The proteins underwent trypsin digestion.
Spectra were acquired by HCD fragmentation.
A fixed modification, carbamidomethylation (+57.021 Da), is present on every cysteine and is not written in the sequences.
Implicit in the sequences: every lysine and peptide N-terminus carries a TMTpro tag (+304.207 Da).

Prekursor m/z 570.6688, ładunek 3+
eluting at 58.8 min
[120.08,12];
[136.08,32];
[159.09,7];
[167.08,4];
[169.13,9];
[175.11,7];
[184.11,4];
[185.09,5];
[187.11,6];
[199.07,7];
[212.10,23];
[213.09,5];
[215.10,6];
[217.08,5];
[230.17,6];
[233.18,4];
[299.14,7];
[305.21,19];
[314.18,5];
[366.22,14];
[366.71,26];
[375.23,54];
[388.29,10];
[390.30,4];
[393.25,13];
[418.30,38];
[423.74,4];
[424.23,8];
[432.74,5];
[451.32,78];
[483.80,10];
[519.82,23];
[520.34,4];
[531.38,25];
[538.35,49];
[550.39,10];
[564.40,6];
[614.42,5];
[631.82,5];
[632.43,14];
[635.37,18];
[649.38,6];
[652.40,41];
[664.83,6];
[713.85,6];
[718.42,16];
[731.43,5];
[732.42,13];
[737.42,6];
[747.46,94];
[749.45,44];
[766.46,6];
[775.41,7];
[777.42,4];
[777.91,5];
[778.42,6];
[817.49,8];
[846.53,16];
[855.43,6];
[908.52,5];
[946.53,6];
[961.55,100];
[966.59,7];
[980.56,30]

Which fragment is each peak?
y1 451.32
y2 538.35
y3 652.40
y4 749.45
y4²⁺ 375.23
y5²⁺ 432.74
b1 418.30
b2 531.38
b3 632.43
b4 747.46
b5 846.53
b6 961.55
y2-H2O 520.34
y3-NH3 635.37
y4-H2O 731.43
y4-NH3 732.42
y4-H2O²⁺ 366.22
y4-NH3²⁺ 366.71
y5-H2O²⁺ 423.74
y5-NH3²⁺ 424.23
b3-H2O 614.42
a1 390.30
PN-CO internal 184.11
DP-CO internal 185.09
DV-CO internal 187.11
TD-H2O internal 199.07
PN internal 212.10
DP internal 213.09
DV internal 215.10
TD internal 217.08
PNS internal 299.14
cleaved tag 305.21

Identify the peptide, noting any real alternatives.
#1 ILTDVDPNSK: very high, 99%

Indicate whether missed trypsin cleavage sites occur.
The peptide contains none.